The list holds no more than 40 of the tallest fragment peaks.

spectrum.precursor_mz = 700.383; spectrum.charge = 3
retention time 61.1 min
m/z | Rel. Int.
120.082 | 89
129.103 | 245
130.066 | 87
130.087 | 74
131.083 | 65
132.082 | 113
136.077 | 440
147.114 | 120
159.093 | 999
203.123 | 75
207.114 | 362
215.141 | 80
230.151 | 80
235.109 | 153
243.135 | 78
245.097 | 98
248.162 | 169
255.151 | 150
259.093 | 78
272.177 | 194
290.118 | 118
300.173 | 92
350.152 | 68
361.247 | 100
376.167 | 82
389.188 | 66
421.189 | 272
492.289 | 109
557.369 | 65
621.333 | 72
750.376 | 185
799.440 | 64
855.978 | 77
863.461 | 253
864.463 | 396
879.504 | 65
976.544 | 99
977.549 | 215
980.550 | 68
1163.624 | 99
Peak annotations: y1-H2O at 129.103; y1-NH3 at 130.087; a2 at 131.083; imm. Y at 136.077; y1 at 147.114; b3 at 290.118; b4 at 389.188; y14++ at 799.440; y15++ at 855.978; y8 at 879.504; y9 at 980.550
Call: SAMVLTKMKETAEAYLGKK (confidence 0.90)
Mods: none
Chemical formula: C92H159N23O28S2
Bonds covered: 6 of 18
Taxon: Homo sapiens
Measured neutral mass: 2098.127 Da
Order not fixed by the main ion series: S1-M3, T6-E10, A12-K18

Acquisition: Sample from Homo sapiens. Fragmentation | HCD.